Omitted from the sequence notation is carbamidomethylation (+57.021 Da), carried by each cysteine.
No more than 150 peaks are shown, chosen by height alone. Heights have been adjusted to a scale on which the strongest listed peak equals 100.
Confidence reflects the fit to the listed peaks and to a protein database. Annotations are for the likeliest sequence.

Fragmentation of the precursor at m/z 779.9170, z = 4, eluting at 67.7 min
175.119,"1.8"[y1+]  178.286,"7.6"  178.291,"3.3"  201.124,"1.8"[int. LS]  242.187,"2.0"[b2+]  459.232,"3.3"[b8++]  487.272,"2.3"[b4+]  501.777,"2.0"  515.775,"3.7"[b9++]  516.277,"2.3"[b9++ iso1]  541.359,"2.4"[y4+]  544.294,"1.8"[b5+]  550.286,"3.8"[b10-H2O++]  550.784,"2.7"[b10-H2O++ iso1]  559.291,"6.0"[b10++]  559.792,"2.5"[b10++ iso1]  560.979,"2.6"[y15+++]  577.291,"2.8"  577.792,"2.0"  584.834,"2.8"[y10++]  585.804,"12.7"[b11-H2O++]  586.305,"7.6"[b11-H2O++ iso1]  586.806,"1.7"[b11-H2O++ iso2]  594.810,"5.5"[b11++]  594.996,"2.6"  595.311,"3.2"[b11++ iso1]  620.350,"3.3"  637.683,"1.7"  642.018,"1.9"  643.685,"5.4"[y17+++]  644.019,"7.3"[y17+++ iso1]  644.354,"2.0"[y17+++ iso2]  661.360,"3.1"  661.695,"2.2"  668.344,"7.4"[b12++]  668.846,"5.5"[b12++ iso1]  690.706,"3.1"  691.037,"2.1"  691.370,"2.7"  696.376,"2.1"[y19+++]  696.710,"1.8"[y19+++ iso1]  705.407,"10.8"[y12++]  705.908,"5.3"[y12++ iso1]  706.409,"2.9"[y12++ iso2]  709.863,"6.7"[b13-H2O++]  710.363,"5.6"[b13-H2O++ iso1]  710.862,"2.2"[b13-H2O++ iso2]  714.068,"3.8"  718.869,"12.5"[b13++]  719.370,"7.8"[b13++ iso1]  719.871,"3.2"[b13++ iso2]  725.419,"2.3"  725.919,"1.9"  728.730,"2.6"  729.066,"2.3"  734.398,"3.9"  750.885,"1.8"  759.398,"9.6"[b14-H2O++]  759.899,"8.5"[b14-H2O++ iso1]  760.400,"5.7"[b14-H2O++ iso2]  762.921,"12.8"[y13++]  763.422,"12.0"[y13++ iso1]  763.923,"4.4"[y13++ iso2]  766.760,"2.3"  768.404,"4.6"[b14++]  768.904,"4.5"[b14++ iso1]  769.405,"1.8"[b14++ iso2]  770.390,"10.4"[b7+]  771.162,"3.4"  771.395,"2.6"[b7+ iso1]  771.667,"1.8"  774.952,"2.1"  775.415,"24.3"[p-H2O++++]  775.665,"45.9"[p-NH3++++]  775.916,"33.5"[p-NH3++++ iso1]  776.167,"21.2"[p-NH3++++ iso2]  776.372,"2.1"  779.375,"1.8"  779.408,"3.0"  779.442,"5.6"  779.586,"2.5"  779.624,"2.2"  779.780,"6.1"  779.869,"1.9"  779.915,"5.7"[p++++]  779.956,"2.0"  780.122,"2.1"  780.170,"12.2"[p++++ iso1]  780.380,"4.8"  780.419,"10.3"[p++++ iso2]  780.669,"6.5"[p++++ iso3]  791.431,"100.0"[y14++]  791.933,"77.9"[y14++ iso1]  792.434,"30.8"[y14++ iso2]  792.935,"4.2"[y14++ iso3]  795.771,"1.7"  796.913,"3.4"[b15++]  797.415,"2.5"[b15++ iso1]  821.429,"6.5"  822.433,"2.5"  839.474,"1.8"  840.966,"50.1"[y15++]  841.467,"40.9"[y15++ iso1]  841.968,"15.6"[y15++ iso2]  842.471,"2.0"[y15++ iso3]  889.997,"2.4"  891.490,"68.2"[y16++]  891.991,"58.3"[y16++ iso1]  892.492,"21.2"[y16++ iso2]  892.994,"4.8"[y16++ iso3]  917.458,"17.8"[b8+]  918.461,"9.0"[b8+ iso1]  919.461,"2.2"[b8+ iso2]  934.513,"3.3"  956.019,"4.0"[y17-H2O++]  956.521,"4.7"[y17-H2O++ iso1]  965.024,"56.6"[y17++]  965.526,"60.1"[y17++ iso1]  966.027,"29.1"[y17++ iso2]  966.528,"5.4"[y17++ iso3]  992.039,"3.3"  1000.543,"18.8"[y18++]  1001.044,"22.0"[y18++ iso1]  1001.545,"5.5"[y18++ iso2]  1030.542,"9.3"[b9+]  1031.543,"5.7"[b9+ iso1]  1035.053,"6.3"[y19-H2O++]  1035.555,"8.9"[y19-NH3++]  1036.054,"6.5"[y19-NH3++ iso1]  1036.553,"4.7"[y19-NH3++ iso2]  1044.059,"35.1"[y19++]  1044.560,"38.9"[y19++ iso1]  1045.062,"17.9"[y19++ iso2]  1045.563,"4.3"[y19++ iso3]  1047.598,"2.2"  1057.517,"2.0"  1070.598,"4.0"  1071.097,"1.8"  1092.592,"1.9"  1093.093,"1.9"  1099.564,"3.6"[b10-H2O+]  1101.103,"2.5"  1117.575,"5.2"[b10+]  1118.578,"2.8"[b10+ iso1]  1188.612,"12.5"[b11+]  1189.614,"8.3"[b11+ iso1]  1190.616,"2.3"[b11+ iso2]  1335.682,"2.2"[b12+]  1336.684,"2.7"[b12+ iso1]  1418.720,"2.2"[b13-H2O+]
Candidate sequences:
* KLNMGPEFLSAFTVGDQLLWGAAEPLRR	99%
Elemental formula: C142H222N38O39S
Mass error: +3.6 ppm
Share of listed intensity explained: 90%
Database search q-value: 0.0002
From protein: Aspartate-semialdehyde dehydrogenase (asd, P0A9R0)
Precursor neutral mass: 3115.639 Da

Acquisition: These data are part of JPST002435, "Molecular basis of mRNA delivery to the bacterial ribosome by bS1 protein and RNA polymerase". The analysed material came from Escherichia coli. Sample conditions: fraction: peptide SEC fraction 6. Enzymatic digestion was performed using trypsin. Spectra from Orbitrap Fusion Lumos, fragmentation method HCD.